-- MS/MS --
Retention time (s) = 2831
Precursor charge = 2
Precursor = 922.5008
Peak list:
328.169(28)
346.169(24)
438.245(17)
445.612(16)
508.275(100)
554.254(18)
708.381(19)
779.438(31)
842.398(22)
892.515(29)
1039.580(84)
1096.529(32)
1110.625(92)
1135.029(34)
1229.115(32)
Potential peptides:
1. STSPFTLAFLASLPYTK (90%)
Mass error: +5.6 ppm | Bonds covered: 6 of 16 | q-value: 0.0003 | Residues whose order the peaks leave open: S1-L7, S12-L13, P14-K17
Marked peaks: y8-NH3++ 438.245 | y4+ 508.275 | y6+ 708.381 | y7+ 779.438 | y8+ 892.515 | y9+ 1039.580 | y10+ 1110.625

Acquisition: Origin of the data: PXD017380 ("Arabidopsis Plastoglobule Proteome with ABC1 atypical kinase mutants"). The sample was sourced from Arabidopsis thaliana. The sample: strain: Col-0; time: 2.5 weeks growth; medium: soil, 16 hour photoperiod. The sample was digested using trypsin. Mass spectrometer used: Q Exactive.